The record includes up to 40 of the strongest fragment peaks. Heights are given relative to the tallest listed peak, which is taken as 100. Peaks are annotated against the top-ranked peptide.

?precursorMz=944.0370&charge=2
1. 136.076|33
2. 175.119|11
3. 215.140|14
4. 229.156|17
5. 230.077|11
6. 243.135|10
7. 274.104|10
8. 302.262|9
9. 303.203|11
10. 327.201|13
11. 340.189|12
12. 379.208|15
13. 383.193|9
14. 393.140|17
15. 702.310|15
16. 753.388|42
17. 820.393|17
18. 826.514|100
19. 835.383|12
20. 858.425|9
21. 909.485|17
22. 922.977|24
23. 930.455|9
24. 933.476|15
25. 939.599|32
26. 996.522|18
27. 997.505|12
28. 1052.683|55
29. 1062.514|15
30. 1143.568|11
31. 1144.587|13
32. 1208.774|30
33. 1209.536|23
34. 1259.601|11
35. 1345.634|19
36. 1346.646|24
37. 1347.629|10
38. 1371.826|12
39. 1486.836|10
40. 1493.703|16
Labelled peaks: 175.119 y1 +R; 826.514 y8; 939.599 y9 +I; 1052.683 y10 +L; 1208.774 y12 +GV; 1371.826 y13 +Y; 243.135 b2 +EI; 835.383 b8; 383.193 b4-H2O; 930.455 b9-H2O; 215.140 a2; 274.104 int. SAD; 136.076 immonium Y
Best hit: EISADYGVLIPSLGIALR (confidence 0.90)
Elemental formula: C86H143N21O26
Calculated monoisotopic mass: 1886.0513 Da
Precursor mass error: +4.3 ppm
Explained intensity: 44%
Precursor neutral mass: 1886.059 Da
Order taken from the database: E1-I2, S3-D5, G7-V8, P11-L17
Probable co-eluting peptide: NDYFSDFSGVYSQISR, charge 2, m/z 942.92; its peaks: 230.077 b2; 393.140 b3; 753.388 y6; 909.485 y8; 1345.634 y12

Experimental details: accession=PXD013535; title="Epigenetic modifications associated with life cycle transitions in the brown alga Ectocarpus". The analysed material came from Ectocarpus siliculosus. The sample: strain: Ec32; material: histones from isolated nuclei; extract: acid-extracted histones, SDS-PAGE gel band, protease digest. Cleaved with trypsin. Fragmentation was carried out by HCD, with Q Exactive HF-X as the instrument.